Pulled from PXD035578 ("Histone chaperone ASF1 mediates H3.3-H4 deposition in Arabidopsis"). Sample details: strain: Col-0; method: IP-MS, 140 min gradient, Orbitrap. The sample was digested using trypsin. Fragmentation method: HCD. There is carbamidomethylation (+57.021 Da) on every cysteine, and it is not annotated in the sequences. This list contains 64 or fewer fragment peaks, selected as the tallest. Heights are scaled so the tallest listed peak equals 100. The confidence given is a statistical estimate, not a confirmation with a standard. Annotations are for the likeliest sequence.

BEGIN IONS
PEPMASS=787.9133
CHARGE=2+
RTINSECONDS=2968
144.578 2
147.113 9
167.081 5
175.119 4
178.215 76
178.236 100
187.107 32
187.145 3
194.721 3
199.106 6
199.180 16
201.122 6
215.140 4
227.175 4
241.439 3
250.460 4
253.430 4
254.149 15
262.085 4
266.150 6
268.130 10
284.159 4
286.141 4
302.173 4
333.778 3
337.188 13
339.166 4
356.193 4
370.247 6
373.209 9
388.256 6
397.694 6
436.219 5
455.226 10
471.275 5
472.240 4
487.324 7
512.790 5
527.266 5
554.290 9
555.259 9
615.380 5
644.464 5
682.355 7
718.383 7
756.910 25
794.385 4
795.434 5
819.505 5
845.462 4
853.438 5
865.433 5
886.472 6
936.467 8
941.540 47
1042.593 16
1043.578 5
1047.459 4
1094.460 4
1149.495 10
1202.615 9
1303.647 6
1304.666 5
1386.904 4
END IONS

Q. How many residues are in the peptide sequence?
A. Residues: 14.

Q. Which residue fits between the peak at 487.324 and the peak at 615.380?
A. The spacing comes out at 128.056. That corresponds to glutamine (Q), residue mass 128.059.

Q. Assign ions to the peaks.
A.
ion	m/z
y1	147.113
b3-H2O	254.149
int(SLT-H2O)	284.159
int(SLT)	302.173
int(QQV)	356.193
y3-H2O	370.247
b4	373.209
y3	388.256
int(PTQQ)	455.226
y8²⁺	471.275
y4	487.324
y9-H2O²⁺	512.790
int(PTQQV)	554.290
y5	615.380
int(PTQQVQ)	682.355
y8	941.540
y9	1042.593
y10	1202.615

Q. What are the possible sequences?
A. ASLTCTPTQQVQIK
Conf.: firm, 99%
Also possible: none

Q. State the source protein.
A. Mediator of RNA polymerase II transcription subunit-like protein, putative (DUF1216) (At3g28980, Q9MBG7), residues 389 to 402.

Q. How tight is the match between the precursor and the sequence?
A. Error -0.9 ppm vs. calculated m/z 787.9140.